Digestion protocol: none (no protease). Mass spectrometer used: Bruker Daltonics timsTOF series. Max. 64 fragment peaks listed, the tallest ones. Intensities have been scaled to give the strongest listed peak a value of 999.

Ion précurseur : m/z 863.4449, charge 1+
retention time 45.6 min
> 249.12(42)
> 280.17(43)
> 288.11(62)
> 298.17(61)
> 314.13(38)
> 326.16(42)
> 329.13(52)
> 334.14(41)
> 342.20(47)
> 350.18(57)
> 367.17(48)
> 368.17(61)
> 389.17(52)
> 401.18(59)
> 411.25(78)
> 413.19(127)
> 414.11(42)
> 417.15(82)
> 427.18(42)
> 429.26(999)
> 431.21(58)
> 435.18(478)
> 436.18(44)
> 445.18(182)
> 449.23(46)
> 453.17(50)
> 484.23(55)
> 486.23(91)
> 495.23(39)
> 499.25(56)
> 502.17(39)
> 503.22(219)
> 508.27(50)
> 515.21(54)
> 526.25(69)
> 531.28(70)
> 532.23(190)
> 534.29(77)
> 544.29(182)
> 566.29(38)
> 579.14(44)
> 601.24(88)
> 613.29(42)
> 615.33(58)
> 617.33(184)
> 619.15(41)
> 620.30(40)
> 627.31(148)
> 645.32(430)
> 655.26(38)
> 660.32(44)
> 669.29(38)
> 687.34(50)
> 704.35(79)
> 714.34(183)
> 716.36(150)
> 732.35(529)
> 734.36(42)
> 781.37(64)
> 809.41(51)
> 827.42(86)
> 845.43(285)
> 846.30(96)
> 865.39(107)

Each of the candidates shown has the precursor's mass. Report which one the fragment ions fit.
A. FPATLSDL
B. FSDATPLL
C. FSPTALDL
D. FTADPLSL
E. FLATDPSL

Result: D, FTADPLSL. Matched b and y ions stand at 3 for A, 2 for B, 3 for C, 8 for D and 4 for E.

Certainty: 0.99
Assignments: 429.26 [y4], 732.35 [b7], 435.18 [b4], 645.32 [b6], 845.43 [prec-H2O], 532.23 [b5], 617.33 [a6], 714.34 [b7-H2O], 544.29 [y5], 627.31 [b6-H2O], 413.19 [internal-DPLS], 704.35 [a7], 298.17 [internal-PLS], 615.33 [y6], 436.18 [b4 iso1], 280.17 [internal-PLS-H2O], 249.12 [b2], 326.16 [internal-DPL]